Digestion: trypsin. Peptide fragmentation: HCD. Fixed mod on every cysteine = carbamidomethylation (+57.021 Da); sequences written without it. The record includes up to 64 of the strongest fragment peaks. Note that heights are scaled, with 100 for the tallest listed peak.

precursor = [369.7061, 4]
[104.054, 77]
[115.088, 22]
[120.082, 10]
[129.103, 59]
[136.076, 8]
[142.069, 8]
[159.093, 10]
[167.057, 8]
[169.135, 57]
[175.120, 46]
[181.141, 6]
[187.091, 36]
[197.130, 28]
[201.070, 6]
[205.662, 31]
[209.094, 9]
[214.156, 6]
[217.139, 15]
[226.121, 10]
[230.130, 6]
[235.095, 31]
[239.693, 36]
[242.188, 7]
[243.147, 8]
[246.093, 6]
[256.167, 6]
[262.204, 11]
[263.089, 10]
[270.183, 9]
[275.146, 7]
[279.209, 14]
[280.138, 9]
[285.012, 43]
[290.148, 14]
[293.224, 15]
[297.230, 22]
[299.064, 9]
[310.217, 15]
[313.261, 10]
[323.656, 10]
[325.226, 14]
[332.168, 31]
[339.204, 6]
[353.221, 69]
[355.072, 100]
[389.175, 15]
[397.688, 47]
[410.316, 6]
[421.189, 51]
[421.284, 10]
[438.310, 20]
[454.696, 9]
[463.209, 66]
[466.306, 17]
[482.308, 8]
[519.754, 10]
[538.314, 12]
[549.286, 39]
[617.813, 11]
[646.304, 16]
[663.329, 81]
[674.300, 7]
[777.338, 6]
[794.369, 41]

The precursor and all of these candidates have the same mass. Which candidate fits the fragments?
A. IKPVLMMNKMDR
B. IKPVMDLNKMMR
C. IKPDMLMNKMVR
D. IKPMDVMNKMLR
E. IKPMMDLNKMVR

Selected: A, IKPVLMMNKMDR.

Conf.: firm, 99%
What each peak is: 175.120 y1 | 290.148 y2 | 421.189 y3 | 549.286 y4 | 275.146 y4++ | 663.329 y5 | 332.168 y5++ | 794.369 y6 | 397.688 y6++ | 463.209 y7++ | 519.754 y8++ | 617.813 y10++ | 242.188 b2 | 438.310 b4 | 646.304 y5-NH3 | 323.656 y5-NH3++ | 777.338 y6-NH3 | 389.175 y6-NH3++ | 454.696 y7-NH3++ | 421.284 b4-NH3 | 410.316 a4 | 169.135 int PV-CO | 197.130 int PV | 235.095 int MM-CO | 243.147 int NK | 246.093 int MN | 263.089 int MM | 310.217 int PVL | 325.226 int KPV | 104.054 Imm-M